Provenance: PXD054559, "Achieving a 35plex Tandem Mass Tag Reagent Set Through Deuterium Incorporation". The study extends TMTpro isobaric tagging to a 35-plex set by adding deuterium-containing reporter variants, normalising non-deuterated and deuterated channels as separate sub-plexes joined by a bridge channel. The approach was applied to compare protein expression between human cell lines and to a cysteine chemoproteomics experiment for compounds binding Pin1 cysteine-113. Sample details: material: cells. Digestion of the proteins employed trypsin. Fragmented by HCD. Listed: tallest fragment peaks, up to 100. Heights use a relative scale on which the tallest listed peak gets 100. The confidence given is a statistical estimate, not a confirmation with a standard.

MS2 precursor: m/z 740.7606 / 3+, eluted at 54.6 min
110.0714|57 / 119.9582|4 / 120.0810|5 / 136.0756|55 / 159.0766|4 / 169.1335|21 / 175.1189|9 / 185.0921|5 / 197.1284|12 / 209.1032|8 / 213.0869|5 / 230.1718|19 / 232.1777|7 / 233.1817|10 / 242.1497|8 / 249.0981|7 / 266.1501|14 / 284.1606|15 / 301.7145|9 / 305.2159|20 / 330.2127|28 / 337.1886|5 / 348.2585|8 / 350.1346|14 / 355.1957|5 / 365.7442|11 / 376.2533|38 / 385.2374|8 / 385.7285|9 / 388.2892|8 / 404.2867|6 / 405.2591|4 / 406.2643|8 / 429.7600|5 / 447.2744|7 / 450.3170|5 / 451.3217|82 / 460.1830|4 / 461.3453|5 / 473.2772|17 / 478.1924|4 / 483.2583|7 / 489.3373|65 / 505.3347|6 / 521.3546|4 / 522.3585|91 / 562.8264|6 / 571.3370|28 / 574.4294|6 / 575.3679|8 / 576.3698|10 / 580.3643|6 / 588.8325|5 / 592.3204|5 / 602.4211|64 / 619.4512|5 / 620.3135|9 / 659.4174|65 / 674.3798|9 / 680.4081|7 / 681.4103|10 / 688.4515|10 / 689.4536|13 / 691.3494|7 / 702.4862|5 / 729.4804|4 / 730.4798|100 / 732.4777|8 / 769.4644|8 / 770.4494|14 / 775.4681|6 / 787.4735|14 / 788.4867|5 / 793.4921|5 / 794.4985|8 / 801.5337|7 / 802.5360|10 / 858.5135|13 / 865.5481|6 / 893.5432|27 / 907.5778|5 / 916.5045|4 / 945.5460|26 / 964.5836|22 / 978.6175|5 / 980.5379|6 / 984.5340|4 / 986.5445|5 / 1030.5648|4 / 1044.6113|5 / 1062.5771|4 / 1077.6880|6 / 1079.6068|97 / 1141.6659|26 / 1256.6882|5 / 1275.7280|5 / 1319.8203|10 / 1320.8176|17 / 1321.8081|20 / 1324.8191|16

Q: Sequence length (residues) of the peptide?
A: 15 amino acid residues.

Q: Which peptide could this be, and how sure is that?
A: [+304.2071]-ALLQYADPVSAQHAK[+304.2071], very high

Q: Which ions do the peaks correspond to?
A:
| m/z | ion |
|---|---|
| 730.4798 | b(4) |
| 1079.6068 | b(7) |
| 522.3585 | y(2) |
| 451.3217 | y(1) |
| 489.3373 | b(2) |
| 659.4174 | y(3) |
| 602.4211 | b(3) |
| 110.0714 | immonium H |
| 136.0756 | immonium Y |
| 376.2533 | b(1) |
| 330.2127 | y(3)²⁺ |
| 571.3370 | y(8)²⁺ |
| 893.5432 | b(5) |
| 945.5460 | y(6) |
| 1141.6659 | y(8) |
| 964.5836 | b(6) |
| 169.1335 | internal-PV-CO |
| 305.2159 | cleaved tag |
| 473.2772 | y(6)²⁺ |
| 284.1606 | internal-PVS |
| 770.4494 | y(4)-NH3 |
| 266.1501 | internal-PVS-H2O |
| 787.4735 | y(4) |
| 350.1346 | internal-YAD |
| 858.5135 | y(5) |
| 197.1284 | internal-PV |
| 385.7285 | y(4)-NH3²⁺ |
| 620.3135 | internal-PVSAQH |
| 348.2585 | a(1) |
| 242.1497 | internal-LQ |
| 769.4644 | y(4)-H2O |
| 209.1032 | internal-HA |
| 483.2583 | internal-PVSAQ |
| 505.3347 | y(2)-NH3 |
| 865.5481 | a(5) |
| 574.4294 | a(3) |
| 562.8264 | y(8)-NH3²⁺ |
| 1275.7280 | b(9) |
| 355.1957 | internal-PVSA |
| 1044.6113 | y(7) |
| 1256.6882 | y(9) |
| 461.3453 | a(2) |
| 185.0921 | internal-DP-CO |
| 702.4862 | a(4) |
| 429.7600 | y(5)²⁺ |
| 213.0869 | internal-DP |
| 159.0766 | internal-SA |
| 478.1924 | internal-QYAD |
| 1062.5771 | b(7)-NH3 |

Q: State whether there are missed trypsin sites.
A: No site was missed.